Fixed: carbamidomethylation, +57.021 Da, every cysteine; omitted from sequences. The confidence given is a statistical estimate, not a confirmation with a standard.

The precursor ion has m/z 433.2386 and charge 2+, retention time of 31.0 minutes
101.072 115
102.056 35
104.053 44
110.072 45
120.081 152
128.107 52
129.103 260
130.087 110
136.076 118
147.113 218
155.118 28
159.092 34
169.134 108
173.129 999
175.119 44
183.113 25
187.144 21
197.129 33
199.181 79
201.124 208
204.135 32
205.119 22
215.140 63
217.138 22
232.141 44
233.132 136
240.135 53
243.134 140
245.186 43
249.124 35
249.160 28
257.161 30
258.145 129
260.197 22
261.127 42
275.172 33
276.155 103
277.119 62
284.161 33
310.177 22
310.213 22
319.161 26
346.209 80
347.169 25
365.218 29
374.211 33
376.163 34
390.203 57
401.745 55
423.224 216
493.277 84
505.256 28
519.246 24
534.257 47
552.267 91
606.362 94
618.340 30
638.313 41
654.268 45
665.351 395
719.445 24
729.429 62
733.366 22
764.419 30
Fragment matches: imm E (102.056), imm F (120.081), y1-H2O (129.103), y1-NH3 (130.087), y1 (147.113), a2 (173.129), b2-H2O (183.113), b2 (201.124), internal-LE-CO (215.140), internal-LE (243.134), internal-EF-CO (249.124), y2-H2O (258.145), y2 (276.155), internal-EF (277.119), internal-LEF (390.203), y3 (423.224), internal-LEFE (519.246), y4-H2O (534.257), y4 (552.267), y5 (665.351), y6 (764.419)
Putative peptide: TVLEFEK (0.99)
Precursor mass error: +3.9 ppm
Bond coverage: 6 of 6
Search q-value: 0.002
Source protein: Apolipophorins-like (LOC116289154, A0A6P8H676)
Position in protein: 2542-2548

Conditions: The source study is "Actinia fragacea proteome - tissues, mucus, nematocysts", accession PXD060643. In terms of species, the sample is from Actinia fragacea. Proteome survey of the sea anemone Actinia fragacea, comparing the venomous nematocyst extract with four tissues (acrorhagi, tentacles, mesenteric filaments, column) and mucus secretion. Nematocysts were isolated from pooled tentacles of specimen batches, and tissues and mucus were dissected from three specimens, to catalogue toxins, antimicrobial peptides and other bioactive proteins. Experimental condition: extract: SDT buffer protein extract, trypsin digest. The digesting enzyme was trypsin. Mass spectrometer Q Exactive HF, fragmentation HCD.